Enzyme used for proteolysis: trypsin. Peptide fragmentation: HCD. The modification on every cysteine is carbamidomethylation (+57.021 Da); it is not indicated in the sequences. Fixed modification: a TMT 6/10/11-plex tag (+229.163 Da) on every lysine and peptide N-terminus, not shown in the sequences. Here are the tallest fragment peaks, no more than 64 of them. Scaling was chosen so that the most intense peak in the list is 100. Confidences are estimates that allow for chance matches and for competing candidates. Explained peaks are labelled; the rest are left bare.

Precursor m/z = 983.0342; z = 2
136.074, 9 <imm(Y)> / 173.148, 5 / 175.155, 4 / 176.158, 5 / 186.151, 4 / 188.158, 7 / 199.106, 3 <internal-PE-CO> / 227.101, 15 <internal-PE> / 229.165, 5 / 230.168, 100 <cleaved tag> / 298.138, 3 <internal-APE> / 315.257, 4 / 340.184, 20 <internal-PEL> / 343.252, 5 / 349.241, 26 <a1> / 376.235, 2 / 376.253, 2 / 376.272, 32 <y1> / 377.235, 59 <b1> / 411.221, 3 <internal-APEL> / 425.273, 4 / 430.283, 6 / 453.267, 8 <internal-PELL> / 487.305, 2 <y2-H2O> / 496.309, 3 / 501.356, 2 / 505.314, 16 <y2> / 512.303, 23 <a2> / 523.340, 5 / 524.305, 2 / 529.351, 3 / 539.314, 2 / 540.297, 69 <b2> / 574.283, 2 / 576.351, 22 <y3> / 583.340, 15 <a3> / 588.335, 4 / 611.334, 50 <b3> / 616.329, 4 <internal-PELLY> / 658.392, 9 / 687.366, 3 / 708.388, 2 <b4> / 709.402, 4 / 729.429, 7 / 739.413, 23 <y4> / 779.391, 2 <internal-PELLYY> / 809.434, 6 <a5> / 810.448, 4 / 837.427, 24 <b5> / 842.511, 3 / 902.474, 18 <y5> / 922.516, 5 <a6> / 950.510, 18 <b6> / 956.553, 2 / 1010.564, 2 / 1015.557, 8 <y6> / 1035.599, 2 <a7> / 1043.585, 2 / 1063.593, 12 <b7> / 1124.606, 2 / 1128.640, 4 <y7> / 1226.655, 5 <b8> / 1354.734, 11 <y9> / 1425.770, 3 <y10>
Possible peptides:
1. FYAPELLYYAEK (very strong)
PTMs: only the fixed ones | Chemical formula: C91[13C]8H143N15[15N]2O24 | Mass error: -8.3 ppm | Cleavages seen: 11 of 11 | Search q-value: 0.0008 | Specificity: one end was not made by the enzyme | Stretches of unproven order: none